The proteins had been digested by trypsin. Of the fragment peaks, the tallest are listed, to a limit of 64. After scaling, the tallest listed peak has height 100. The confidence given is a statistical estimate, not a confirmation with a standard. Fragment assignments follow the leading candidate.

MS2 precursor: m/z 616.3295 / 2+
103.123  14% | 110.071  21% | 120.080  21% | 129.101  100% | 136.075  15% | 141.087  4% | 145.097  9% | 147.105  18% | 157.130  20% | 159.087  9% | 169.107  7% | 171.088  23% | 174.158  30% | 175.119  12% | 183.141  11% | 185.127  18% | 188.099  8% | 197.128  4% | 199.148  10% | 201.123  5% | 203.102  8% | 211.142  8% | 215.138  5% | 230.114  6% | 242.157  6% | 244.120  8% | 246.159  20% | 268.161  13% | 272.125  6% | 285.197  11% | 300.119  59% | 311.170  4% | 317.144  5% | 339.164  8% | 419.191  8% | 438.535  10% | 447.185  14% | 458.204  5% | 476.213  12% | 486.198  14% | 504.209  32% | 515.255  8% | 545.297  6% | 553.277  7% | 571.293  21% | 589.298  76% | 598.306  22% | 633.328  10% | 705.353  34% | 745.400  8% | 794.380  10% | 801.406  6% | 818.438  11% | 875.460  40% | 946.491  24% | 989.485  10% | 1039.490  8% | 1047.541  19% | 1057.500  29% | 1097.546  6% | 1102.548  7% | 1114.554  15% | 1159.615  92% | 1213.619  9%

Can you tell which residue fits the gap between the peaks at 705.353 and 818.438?
The interval measures 113.085 and matches leucine or isoleucine (L/I), residue mass 113.084.

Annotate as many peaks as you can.
175.119 y1; 246.159 y2; 705.353 y7; 818.438 y8; 875.460 y9; 946.491 y10; 1047.541 y11; 185.127 b2; 801.406 y8-NH3

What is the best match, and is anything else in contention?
{"ALTAGLSSLGDAR": "strong"}

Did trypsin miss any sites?
Zero.